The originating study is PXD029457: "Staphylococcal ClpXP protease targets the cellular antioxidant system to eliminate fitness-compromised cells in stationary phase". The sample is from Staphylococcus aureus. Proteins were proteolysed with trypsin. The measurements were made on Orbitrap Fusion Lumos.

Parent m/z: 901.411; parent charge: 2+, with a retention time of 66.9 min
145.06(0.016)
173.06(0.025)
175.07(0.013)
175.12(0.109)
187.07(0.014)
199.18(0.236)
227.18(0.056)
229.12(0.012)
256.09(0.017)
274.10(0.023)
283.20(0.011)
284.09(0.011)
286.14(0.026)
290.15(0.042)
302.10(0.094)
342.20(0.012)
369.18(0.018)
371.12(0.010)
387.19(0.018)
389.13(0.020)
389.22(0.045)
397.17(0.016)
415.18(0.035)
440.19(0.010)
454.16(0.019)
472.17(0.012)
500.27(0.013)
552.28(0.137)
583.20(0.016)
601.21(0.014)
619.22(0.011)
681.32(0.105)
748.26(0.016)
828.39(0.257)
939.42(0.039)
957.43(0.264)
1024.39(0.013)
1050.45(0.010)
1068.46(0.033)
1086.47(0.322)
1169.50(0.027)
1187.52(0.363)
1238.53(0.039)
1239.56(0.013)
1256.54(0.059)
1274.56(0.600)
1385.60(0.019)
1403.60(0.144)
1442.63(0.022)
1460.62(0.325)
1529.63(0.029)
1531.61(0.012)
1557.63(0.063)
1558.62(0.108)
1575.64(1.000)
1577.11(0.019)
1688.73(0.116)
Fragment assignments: y1 +R at 175.12; y2 +D at 290.15; y3 +V at 389.22; y4 +Y at 552.28; y5 +E at 681.32; y6 +F at 828.39; y7 +E at 957.43; y8 +E at 1086.47; y9 +T at 1187.52; y10 +S at 1274.56; y11 +E at 1403.60; y12 +G at 1460.62; y13 +N(+0.98) at 1575.64; y14 +L at 1688.73; b2 +IL at 227.18; b3 +N(+0.98) at 342.20; y7-H2O at 939.42; y8-H2O at 1068.46; y9-H2O at 1169.50; y10-H2O at 1256.54; y11-H2O at 1385.60; y13-H2O at 1557.63; y13-NH3 at 1558.62; a2 at 199.18; internal N(+0.98)G-CO at 145.06; internal N(+0.98)G at 173.06; internal GE at 187.07; internal LN(+0.98) at 229.12; internal GES-H2O at 256.09; internal GES at 274.10; internal N(+0.98)GE-H2O at 284.09; internal LN(+0.98)G at 286.14; internal N(+0.98)GE at 302.10; internal N(+0.98)GES at 389.13; internal LN(+0.98)GE at 415.18
Shortlist:
#1 ILN(+0.98)GESTEEFEYVDR [very high, 99%]
Modified residues: deamidation on N3; Molecular formula: C78H116N18O31; Calculated mass: 1800.8054 Da; Cleavages seen: 14 of 14; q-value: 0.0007